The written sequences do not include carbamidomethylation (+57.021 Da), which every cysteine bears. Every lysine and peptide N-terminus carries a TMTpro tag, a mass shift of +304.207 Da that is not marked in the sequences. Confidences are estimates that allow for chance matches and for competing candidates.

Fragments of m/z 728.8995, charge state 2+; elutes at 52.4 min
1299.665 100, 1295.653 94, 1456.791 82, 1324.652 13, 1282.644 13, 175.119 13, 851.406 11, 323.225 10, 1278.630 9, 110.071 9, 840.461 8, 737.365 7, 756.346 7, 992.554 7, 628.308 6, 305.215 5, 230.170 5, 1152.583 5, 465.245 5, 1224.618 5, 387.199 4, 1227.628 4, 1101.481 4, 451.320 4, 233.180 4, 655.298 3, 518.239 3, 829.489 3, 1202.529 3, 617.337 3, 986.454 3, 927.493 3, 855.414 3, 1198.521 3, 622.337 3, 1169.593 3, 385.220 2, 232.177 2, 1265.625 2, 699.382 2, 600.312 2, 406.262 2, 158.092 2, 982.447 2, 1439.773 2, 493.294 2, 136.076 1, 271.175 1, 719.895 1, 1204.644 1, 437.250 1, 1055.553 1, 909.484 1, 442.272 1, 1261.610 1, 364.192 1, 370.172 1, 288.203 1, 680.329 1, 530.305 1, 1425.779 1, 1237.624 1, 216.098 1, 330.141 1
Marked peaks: 175.119 is y1 | 288.203 is y2 | 530.305 is y4 | 617.337 is y5 | 829.489 is y7 | 992.554 is y8 | 465.245 is b1 | 628.308 is b2 | 840.461 is b4 | 927.493 is b5 | 1055.553 is b6 | 1169.593 is b7 | 158.092 is y1-NH3 | 271.175 is y2-NH3 | 385.220 is y3-NH3 | 909.484 is b5-H2O | 437.250 is a1 | 600.312 is a2 | 699.382 is a3 | 719.895 is parent-H2O^2 | 1456.791 is parent | 136.076 is imm Y | 305.215 is whole tag
Proposed sequence: CYVLSQNLR
Confidence: fairly high
Other candidates: none
Formula: C57[13C]7H106N16[15N]2O18S
Source protein: Integrin subunit alpha 6 (Itga6, A0ABK0LL92)
Location: 154-162
Organism: Rattus norvegicus
Another precursor seems to contribute: TSEDNMTDMVTHMPDR, 3+, precursor 728.66. Ions: 387.199 is y3 | 493.294 is b2 | 518.239 is y4 | 622.337 is b3 | 655.298 is y5 | 737.365 is b4 | 756.346 is y6 | 851.406 is b5 | 855.414 is y7 | 982.447 is b6 | 986.454 is y8 | 1101.481 is y9 | 1198.521 is b8 | 1202.529 is y10

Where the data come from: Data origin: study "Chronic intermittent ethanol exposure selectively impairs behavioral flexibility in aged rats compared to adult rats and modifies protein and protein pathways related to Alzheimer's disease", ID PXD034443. The sample under study is from Rattus norvegicus. Conditions of this sample: material: hippocampus; time: aged (70 weeks old at start); tmt mix: ethanol gavage and water gavage rats; fraction: 9. Peptides were generated by digestion with trypsin. Measured on Q Exactive HF.